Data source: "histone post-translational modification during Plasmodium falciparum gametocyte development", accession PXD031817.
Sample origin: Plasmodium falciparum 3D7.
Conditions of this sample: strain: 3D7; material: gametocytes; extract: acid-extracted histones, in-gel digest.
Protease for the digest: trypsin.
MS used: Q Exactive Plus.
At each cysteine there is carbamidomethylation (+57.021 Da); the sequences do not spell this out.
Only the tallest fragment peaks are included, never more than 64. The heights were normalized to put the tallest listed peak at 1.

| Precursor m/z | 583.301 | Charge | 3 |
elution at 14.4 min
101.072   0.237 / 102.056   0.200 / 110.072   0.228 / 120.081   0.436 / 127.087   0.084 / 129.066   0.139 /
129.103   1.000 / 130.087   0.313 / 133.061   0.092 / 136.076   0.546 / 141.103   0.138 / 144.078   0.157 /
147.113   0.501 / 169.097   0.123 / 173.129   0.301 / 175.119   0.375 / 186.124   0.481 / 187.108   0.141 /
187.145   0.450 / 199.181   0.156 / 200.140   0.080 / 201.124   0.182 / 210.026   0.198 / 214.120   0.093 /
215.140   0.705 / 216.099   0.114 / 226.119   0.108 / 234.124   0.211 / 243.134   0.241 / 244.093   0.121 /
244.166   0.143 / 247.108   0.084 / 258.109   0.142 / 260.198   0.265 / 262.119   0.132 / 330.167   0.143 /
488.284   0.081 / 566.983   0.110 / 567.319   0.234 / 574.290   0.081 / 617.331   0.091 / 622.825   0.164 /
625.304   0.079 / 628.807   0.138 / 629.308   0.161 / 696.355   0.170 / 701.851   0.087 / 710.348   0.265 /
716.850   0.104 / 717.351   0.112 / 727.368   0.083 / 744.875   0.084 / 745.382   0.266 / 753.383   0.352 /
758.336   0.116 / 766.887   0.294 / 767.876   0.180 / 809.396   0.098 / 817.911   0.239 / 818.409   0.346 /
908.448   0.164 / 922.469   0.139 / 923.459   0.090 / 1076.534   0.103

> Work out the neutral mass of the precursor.
First m/z − 1.00728, then × 3: 1746.881 Da.

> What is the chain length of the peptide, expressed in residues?
14 residues long.

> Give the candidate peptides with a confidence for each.
IENFNEQEKEQVIK [0.99]

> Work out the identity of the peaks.
147.113 → y1+
260.198 → y2+
244.166 → y4++
622.825 → y10++
696.355 → y11++
753.383 → y12++
817.911 → y13++
243.134 → b2+
129.103 → y1-H2O+
130.087 → y1-NH3+
744.875 → y12-NH3++
809.396 → y13-NH3++
215.140 → a2+
101.072 → immonium Q
102.056 → immonium E
120.081 → immonium F
818.409 → y13++ iso1

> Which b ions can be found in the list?
b2.